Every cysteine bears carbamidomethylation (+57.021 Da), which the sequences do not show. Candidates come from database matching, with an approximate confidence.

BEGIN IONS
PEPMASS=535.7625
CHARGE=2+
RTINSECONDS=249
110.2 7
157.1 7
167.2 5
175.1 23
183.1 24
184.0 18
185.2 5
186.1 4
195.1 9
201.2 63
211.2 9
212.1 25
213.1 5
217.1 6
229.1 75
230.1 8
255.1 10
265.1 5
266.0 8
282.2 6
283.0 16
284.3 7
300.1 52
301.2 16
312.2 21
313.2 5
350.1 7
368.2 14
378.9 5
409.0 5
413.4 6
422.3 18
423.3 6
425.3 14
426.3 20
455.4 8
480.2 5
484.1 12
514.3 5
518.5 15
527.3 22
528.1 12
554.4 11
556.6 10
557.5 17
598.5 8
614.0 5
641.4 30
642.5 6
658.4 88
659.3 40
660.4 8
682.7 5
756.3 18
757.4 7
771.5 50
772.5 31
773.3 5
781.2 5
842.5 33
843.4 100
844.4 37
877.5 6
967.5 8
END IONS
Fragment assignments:
  175.1 y1 +R
  312.2 y2 +H
  426.3 y3 +N
  557.5 y4 +M
  658.4 y5 +T
  771.5 y6 +I
  842.5 y7 +A
  229.1 b2 +NN
  300.1 b3 +A
  514.3 b5 +IT
  157.1 y1-H2O
  211.2 b2-H2O
  212.1 b2-NH3
  282.2 b3-H2O
  283.0 b3-NH3
  201.2 a2
  110.2 imm(H)
  659.3 y5 isotope
  772.5 y6 isotope
Possible identities:
* NNAITMNHR | secure, 99%
Modified residues: none; Formula: C42H71N17O14S; Monoisotopic mass: 1069.5087 Da; Bonds covered: 7 of 8; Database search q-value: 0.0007; Protein match: Nebulin (NEB, P20929); Residues: 2713-2721; Species: Homo sapiens

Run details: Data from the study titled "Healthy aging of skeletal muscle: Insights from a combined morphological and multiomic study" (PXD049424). In terms of species, the sample is from Homo sapiens. Sample details: material: skeletal muscle biopsy; clinical group: healthy (no neuromuscular disorder); extract: whole tissue protein lysate, tryptic digest. Protein digestion was performed with trypsin. The peptide ions were fragmented by HCD; the mass spectrometer was Orbitrap Fusion Lumos. Fragments were measured at unit resolution, so match them within 0.5 m/z.